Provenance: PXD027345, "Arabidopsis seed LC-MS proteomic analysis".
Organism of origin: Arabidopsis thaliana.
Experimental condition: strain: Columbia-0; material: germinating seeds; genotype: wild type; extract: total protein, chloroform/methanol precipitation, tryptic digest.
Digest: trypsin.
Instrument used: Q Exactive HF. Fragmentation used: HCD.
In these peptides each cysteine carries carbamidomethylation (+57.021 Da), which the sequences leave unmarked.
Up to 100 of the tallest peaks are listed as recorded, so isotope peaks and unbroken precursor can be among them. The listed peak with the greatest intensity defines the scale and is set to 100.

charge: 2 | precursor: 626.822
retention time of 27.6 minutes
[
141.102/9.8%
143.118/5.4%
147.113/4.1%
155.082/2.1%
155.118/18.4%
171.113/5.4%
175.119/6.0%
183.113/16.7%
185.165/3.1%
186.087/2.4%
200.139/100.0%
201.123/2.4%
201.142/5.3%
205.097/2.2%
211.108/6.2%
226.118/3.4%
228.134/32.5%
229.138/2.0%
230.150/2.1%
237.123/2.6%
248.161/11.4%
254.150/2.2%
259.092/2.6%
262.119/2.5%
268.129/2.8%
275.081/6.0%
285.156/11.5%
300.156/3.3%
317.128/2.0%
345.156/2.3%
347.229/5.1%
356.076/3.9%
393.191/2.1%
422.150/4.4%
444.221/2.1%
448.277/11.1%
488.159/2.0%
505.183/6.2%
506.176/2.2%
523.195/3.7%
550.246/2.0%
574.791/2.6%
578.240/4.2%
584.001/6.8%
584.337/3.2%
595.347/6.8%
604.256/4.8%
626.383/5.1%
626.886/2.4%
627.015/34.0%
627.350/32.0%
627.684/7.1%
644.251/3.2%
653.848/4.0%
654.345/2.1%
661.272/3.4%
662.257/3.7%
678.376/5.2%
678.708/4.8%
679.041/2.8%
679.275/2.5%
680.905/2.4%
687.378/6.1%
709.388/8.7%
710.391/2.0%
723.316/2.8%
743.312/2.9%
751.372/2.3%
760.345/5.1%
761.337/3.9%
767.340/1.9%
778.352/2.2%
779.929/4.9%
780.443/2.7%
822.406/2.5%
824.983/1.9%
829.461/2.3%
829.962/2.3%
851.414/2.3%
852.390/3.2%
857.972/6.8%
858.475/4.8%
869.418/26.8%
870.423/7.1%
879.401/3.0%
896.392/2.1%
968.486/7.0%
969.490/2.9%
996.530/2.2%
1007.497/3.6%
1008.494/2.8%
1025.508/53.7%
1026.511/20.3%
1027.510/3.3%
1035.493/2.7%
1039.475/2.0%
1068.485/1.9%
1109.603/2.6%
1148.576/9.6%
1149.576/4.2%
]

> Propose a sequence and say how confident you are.
- NIGVCNFTVTK, probability 99%

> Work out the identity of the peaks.
143.118 IG-CO internal; 147.113 y1+; 171.113 IG internal; 183.113 TV-H2O internal; 200.139 a2+; 201.123 TV internal; 201.142 a2+ iso1; 211.108 b2-NH3+; 228.134 b2+; 229.138 b2+ iso1; 230.150 y2-H2O+; 248.161 y2+; 262.119 NF internal; 268.129 b3-NH3+; 275.081 CN internal; 285.156 b3+; 317.128 GVC internal; 347.229 y3+; 422.150 CNF internal; 448.277 y4+; 523.195 CNFT internal; 595.347 y5+; 709.388 y6+; 710.391 y6+ iso1; 851.414 y7-H2O+; 852.390 y7-NH3+; 869.418 y7+; 870.423 y7+ iso1; 968.486 y8+; 969.490 y8+ iso1; 1007.497 y9-H2O+; 1008.494 y9-H2O+ iso1; 1025.508 y9+; 1026.511 y9+ iso1; 1027.510 y9+ iso2

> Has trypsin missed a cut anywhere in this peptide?
Zero.

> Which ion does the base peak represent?
The ion observed at m/z 200.139 is a2+. It represents the first 2 residues (NI), charge 1+, minus CO.

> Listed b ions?
b2 and b3.

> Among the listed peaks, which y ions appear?
y1, y2, y3, y4, y5, y6, y7, y8 and y9.